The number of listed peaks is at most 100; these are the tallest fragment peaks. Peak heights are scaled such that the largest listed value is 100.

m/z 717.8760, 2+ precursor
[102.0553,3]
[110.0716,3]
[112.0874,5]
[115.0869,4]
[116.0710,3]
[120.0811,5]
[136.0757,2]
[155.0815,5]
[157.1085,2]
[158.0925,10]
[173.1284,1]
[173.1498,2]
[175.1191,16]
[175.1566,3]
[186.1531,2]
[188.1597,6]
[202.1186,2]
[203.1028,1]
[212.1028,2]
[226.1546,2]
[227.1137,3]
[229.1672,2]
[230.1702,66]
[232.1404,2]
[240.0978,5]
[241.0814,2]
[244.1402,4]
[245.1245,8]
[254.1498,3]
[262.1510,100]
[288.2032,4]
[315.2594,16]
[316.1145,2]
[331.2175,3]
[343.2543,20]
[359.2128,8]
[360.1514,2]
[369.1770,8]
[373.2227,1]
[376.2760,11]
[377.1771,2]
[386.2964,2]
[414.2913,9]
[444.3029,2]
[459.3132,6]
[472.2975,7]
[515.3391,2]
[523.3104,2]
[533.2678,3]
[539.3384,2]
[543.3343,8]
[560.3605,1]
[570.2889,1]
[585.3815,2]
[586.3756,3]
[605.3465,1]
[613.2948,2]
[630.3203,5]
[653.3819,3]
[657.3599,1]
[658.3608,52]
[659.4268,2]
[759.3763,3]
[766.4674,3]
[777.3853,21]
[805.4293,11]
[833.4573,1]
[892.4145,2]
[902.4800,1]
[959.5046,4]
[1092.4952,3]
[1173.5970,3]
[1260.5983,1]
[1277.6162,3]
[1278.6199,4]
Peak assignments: 175.1191 [y1], 262.1510 [y2], 377.1771 [y3], 533.2678 [y5], 630.3203 [y6], 777.3853 [y7], 892.4145 [y8], 1092.4952 [y10], 343.2543 [b1], 414.2913 [b2], 543.3343 [b3], 658.3608 [b4], 805.4293 [b5], 902.4800 [b6], 959.5046 [b7], 1173.5970 [b9], 157.1085 [y1-H2O], 158.0925 [y1-NH3], 244.1402 [y2-H2O], 245.1245 [y2-NH3], 360.1514 [y3-NH3], 613.2948 [y6-NH3], 759.3763 [y7-H2O], 315.2594 [a1], 386.2964 [a2], 515.3391 [a3], 155.0815 [internal PG], 254.1498 [internal PGV], 316.1145 [internal AED], 369.1770 [internal PGVD], 102.0553 [imm E], 112.0874 [imm R-NH3], 120.0811 [imm F], 230.1702 [intact tag]
Proposed sequence: (+229.16)-IAEDFPGVDSR (0.99)
PTMs: a TMT 6/10/11-plex tag on the N-terminus | Formula: C60[13C]4H100N15[15N]O21 | Precursor mass error: +1.5 ppm | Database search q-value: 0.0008 | Source protein: Stromelysin-1 (Mmp3, P28862) | Species: Mus musculus | Order not fixed by the main ion series: none

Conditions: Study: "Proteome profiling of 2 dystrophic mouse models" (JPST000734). Sample organism: Mus musculus. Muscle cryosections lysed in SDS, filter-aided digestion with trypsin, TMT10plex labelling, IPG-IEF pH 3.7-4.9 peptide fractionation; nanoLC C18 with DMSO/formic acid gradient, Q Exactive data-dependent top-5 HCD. Digestion was done with trypsin. Fragmentation was carried out by HCD, with Q Exactive as the instrument.